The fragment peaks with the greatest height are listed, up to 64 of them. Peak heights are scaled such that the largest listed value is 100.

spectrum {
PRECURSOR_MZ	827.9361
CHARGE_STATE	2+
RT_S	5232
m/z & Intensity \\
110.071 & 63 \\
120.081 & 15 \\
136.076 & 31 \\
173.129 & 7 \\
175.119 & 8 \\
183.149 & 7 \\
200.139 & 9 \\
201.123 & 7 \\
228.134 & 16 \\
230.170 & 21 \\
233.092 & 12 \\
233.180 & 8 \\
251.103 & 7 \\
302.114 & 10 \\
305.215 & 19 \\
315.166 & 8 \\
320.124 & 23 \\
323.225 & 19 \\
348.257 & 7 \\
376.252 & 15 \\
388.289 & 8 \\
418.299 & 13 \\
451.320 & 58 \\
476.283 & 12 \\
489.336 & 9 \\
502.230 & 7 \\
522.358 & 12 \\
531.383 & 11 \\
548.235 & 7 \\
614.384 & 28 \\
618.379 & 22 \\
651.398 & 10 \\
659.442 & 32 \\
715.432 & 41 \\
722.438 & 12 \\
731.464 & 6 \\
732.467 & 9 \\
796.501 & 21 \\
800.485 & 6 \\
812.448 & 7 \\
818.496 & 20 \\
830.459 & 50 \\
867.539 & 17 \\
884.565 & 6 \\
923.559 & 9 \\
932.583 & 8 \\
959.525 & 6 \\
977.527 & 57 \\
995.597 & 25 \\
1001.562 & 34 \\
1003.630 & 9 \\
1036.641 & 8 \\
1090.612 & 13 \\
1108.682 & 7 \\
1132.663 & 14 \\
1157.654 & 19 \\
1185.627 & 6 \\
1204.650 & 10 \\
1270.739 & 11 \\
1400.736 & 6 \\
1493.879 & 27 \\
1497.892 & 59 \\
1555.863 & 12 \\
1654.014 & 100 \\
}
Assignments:
451.320  y1+ +K(+304.21)
614.384  y2+ +Y
715.432  y3+ +T
830.459  y4+ +D
977.527  y5+ +F
1090.612  y6+ +L
1204.650  y7+ +N
251.103  b2+ +YS
812.448  y4-H2O+
959.525  y5-H2O+
233.092  b2-H2O+
320.124  b3-H2O+
548.235  b5-NH3+
315.166  int. SLN
120.081  immonium F
136.076  immonium Y
305.215  cleaved tag
Suggested sequence: YSSLNLFDTYK(+304.21)
How sure: 0.99
Cleavages seen: 8 of 10
From protein: Protein PRRC2A (Prrc2a, Q6MG48)

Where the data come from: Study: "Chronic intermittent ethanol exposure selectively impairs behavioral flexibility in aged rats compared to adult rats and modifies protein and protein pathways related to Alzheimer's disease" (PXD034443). Organism: Rattus norvegicus. Experimental condition: material: hippocampus; time: young adult (8 weeks old at start); tmt mix: ethanol gavage and water gavage rats; fraction: 5. Cleaved with trypsin. The experiment used Q Exactive HF as its mass spectrometer.